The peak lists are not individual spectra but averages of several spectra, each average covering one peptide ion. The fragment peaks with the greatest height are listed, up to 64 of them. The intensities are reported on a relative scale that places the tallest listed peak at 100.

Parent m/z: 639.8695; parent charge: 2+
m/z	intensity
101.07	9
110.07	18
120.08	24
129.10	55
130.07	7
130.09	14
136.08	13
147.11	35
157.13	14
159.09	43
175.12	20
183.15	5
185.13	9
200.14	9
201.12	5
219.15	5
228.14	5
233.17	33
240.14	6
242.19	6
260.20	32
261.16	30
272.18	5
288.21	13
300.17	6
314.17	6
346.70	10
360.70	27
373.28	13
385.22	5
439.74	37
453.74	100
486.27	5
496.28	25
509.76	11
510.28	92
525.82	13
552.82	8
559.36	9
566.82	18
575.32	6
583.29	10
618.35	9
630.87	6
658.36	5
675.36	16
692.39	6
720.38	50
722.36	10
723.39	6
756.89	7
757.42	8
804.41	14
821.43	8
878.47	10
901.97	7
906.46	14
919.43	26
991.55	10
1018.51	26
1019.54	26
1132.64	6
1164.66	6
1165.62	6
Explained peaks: imm(H) 110.07; y1-H2O 129.10; y1-NH3 130.09; y1 147.11; imm(W) 159.09; a2 201.12; y2-H2O 242.19; y2 260.20; internal WL-CO 272.18; internal WL 300.17; b6 2+ 360.70; y3 373.28; b3 385.22; b7 2+ 453.74; b4 486.27; b8 2+ 510.28; y8 2+ 525.82; y4 559.36; b9 2+ 566.82; prec-H2O 2+ 630.87; a6 692.39; b6 720.38; a7 878.47; b7 906.46; b9 1132.64
Best match: IDRTPHWLIK [0.99]
PTMs: none | Calculated mass: 1277.7244 Da | Share of listed intensity explained: 54% | Bonds covered: 7 of 9 | Protein's organism: Escherichia coli | Order not shown by the fragments: I1-D2, P5-H6

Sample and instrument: The analysed material came from Escherichia coli. Fragmentation: HCD.